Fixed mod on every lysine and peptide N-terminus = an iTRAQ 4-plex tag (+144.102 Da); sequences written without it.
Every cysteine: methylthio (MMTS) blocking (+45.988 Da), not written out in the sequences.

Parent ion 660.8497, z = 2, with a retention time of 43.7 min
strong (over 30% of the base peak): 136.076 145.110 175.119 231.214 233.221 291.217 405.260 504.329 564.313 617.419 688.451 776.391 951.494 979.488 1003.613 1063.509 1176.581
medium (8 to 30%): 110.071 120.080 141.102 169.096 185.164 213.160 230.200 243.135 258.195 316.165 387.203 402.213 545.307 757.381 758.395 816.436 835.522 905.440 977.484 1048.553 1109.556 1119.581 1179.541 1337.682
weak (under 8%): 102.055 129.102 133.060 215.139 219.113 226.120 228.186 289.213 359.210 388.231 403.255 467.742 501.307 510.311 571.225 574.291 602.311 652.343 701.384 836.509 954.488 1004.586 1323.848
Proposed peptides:
1) LSAEPDFLER	confident, 98%
Mods: only the fixed ones
Molecular formula: C56[13C]3H93N14[15N]O19
Calculated mass: 1319.6843 Da
Bonds covered: 5 of 9
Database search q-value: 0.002
Measured neutral mass: 1319.685 Da
Peak assignments:
m/z 175.119: y1 +R
m/z 564.313: y4 +FLE
m/z 776.391: y6 +PD
m/z 905.440: y7 +E
m/z 1063.509: y9 +SA
m/z 258.195: b1 +L
m/z 545.307: b4 +SAE
m/z 757.381: b6 +PD
m/z 758.395: y6-18
m/z 230.200: a1
m/z 652.343: precursor-17^2
m/z 102.055: imm(E)
m/z 120.080: imm(F)
m/z 145.110: intact tag

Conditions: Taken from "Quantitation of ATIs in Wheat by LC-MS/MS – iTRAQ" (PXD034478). Organisms in this study: Triticum aestivum and Triticum turgidum subsp. durum. Amylase/trypsin inhibitors (ATIs) were silenced in common wheat (Bobwhite, by RNAi) and durum wheat (Svevo, by CRISPR-Cas9 editing), and controls and silenced lines were compared by several LC-MS/MS quantitation approaches. In this iTRAQ dataset each durum or common wheat repetition combined the control cultivar (two channels) and one silenced line (two channels) in a 4-plex, fractionated into 12 high-pH fractions. Conditions of this sample: material: wholemeal flour (grain); extract: total extractable protein (50% 1-propanol, Tris-HCl, DTT), tryptic peptides; itraq mix: control cultivar (114, 116) and ATI-silenced line (115, 117). The peptides result from digestion with trypsin. Acquisition was done on Q Exactive HF.